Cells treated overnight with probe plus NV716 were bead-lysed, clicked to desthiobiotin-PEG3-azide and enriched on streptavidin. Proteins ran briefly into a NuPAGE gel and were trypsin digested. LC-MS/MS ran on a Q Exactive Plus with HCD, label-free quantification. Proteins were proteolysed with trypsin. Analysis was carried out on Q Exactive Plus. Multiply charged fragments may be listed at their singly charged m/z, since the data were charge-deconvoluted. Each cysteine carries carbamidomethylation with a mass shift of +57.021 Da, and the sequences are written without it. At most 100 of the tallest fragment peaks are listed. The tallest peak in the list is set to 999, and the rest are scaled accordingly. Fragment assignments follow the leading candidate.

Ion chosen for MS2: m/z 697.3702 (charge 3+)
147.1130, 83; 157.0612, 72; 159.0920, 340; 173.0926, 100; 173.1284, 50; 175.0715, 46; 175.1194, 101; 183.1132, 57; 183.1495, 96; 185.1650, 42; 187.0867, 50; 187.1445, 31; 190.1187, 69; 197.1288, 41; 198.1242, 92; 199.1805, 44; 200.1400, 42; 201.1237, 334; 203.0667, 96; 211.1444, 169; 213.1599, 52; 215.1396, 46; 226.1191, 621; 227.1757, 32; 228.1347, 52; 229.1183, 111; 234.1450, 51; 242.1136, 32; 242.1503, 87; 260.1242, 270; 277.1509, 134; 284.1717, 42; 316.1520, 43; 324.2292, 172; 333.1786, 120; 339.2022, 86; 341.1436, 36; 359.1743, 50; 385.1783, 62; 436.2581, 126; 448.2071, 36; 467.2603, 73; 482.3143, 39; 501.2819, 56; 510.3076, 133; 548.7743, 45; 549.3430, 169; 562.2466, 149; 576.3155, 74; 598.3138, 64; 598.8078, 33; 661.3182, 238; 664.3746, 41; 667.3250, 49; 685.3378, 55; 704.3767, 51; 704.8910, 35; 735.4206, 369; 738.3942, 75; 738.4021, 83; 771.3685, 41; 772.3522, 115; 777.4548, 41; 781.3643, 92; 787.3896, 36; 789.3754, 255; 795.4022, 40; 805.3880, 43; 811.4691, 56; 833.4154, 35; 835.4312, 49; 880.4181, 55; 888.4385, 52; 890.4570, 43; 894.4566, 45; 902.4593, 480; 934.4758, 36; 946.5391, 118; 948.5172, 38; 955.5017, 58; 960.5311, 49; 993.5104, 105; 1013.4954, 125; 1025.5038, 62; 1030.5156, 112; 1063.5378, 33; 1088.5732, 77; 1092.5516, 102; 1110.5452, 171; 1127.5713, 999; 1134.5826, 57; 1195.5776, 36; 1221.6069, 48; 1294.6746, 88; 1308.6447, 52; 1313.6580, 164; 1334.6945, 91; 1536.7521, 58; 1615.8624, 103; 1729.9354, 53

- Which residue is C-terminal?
  Lysine (K).

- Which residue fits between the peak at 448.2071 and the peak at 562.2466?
  Peak-to-peak difference 114.0395; matches asparagine (N), residue mass 114.0429.

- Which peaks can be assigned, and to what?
  147.1130	y1
159.0920	immonium W
201.1237	a2
229.1183	b2
316.1520	y3-17
324.2292	internal PLL
333.1786	y3
339.2022	internal LPQ
436.2581	internal LPQP
448.2071	y4
467.2603	internal PQLQ
510.3076	internal PLLW
549.3430	internal PQPLL
562.2466	y5
661.3182	y6
664.3746	b6
735.4206	internal PQPLLW
771.3685	y7-18
772.3522	y7-17
777.4548	b7
789.3754	y7
902.4593	y8
1013.4954	y9-17
1030.5156	y9
1110.5452	y10-17
1127.5713	y10
1313.6580	y11

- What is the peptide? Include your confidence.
  - DLPQPLLWPQLQVNDGEK 0.99

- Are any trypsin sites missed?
  The peptide contains none.

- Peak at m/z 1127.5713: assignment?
  m/z 1127.5713, ion y10, the last 10 residues (PQLQVNDGEK), charge 1+.

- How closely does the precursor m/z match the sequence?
  The deviation from the calculated m/z of 697.3687 is +2.1 ppm.

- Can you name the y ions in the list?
  y1, y3, y4, y5, y6, y7, y8, y9, y10 and y11.